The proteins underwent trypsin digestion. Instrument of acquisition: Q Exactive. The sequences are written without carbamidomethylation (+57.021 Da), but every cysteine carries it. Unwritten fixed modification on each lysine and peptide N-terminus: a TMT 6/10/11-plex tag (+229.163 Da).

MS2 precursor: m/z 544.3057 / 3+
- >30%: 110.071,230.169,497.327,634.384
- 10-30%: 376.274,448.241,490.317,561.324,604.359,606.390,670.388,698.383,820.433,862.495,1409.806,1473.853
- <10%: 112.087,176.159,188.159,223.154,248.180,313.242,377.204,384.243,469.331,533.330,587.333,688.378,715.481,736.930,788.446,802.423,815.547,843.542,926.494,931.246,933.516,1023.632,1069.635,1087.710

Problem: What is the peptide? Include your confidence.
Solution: M(+15.99)ALHIDTNNK
Probability: 99%
Not ruled out: nothing close

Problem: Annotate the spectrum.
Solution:
| m/z | ion |
|---|---|
| 376.274 | y1 |
| 490.317 | y2 |
| 604.359 | y3 |
| 820.433 | y5 |
| 933.516 | y6 |
| 377.204 | b1 |
| 448.241 | b2 |
| 561.324 | b3 |
| 698.383 | b4 |
| 926.494 | b6 |
| 587.333 | y3-NH3 |
| 688.378 | y4-NH3 |
| 802.423 | y5-H2O |
| 384.243 | b2-CH4SO |
| 497.327 | b3-CH4SO |
| 634.384 | b4-CH4SO |
| 862.495 | b6-CH4SO |
| 533.330 | a3 |
| 670.388 | a4 |
| 110.071 | Imm-H |
| 230.169 | cleaved tag |